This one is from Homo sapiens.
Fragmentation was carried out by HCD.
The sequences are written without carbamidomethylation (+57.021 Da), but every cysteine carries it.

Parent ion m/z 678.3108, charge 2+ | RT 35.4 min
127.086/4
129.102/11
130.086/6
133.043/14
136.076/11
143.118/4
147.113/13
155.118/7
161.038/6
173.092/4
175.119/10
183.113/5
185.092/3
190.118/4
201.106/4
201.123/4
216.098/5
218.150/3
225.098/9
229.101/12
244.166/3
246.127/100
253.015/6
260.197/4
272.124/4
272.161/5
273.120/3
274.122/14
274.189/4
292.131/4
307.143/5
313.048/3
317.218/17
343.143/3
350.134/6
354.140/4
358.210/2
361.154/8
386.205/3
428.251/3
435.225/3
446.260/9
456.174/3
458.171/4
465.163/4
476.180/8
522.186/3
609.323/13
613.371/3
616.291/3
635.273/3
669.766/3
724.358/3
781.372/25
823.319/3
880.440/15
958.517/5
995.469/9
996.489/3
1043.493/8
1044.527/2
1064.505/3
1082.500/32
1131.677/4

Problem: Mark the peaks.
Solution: [(147.113, "y1 +K"), (260.197, "y2 +I"), (317.218, "y3 +G"), (446.260, "y4 +E"), (609.323, "y5 +Y"), (724.358, "y6 +D"), (781.372, "y7 +G"), (880.440, "y8 +V"), (995.469, "y9 +D"), (1082.500, "y10 +S"), (274.122, "b2 +CL"), (361.154, "b3 +S"), (476.180, "b4 +D"), (129.102, "y1-H2O"), (130.086, "y1-NH3"), (428.251, "y4-H2O"), (343.143, "b3-H2O"), (458.171, "b4-H2O"), (133.043, "a1"), (246.127, "a2"), (183.113, "int LS-H2O"), (201.123, "int LS"), (272.124, "int DVG"), (350.134, "int YEG"), (465.163, "int GDYE"), (136.076, "imm(Y)")]

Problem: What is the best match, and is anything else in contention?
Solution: CLSDVGDYEGIK (confidence 99%)

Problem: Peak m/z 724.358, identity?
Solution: Peak m/z 724.358 -> y6: the last 6 residues (DYEGIK), charge 1+.